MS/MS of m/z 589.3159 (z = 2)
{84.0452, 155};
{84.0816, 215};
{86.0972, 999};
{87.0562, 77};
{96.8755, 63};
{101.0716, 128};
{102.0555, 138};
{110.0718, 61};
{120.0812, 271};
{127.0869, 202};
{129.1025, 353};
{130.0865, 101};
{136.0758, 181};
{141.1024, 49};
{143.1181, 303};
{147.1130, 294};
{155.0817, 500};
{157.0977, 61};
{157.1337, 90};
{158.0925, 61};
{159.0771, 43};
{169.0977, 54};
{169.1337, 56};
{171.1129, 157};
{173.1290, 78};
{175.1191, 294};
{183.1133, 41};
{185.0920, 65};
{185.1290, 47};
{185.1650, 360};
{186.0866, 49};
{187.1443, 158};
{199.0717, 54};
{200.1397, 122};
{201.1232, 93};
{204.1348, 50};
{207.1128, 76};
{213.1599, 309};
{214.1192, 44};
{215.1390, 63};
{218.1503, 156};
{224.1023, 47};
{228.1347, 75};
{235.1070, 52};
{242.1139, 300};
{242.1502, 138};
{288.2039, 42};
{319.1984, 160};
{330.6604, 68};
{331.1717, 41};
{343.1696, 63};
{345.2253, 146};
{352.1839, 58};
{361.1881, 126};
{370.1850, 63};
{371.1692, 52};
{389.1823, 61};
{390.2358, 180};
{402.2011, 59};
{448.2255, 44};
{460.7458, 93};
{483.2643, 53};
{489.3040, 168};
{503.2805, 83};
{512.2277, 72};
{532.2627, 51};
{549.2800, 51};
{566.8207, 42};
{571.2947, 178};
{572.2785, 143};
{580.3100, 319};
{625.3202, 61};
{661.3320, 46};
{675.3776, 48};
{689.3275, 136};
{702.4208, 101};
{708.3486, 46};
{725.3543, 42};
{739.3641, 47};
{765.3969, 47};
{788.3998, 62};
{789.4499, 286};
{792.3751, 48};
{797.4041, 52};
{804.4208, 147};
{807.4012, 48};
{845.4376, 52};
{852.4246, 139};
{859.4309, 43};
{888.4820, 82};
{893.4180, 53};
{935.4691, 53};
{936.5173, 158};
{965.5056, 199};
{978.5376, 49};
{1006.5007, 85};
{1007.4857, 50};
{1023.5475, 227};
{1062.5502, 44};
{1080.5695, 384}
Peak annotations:
m/z 147.1130: y1 +K
m/z 218.1503: y2 +A
m/z 319.1984: y3 +T
m/z 390.2358: y4 +A
m/z 489.3040: y5 +V
m/z 702.4208: y7 +NV
m/z 789.4499: y8 +S
m/z 936.5173: y9 +F
m/z 1023.5475: y10 +S
m/z 1080.5695: y11 +G
m/z 155.0817: b2 +PG
m/z 242.1139: b3 +S
m/z 389.1823: b4 +F
m/z 689.3275: b7 +SNV
m/z 788.3998: b8 +V
m/z 859.4309: b9 +A
m/z 129.1025: y1-18
m/z 130.0865: y1-17
m/z 200.1397: y2-18
m/z 201.1232: y2-17
m/z 1062.5502: y11-18
m/z 224.1023: b3-18
m/z 371.1692: b4-18
m/z 127.0869: a2
m/z 214.1192: a3
m/z 361.1881: a4
m/z 661.3320: a7
m/z 580.3100: precursor-18^2
m/z 84.0816: K-17 immonium
m/z 87.0562: N immonium
m/z 120.0812: F immonium
Suggested sequence: PGSFSNVVATAK
Certainty: 0.99
Alternative assignments: none
Modifications: none
Molecular formula: C52H84N14O17
Theoretical neutral mass: 1176.6139 Da
Cleavages seen: 10 of 11
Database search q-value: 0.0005
Precursor neutral mass: 1176.617 Da

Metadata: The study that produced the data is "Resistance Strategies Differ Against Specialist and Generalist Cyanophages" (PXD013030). The sample: organism: Synechococcus; treatment: cyanophage infection. The digesting enzyme was trypsin. Spectra were recorded on Q Exactive using HCD fragmentation.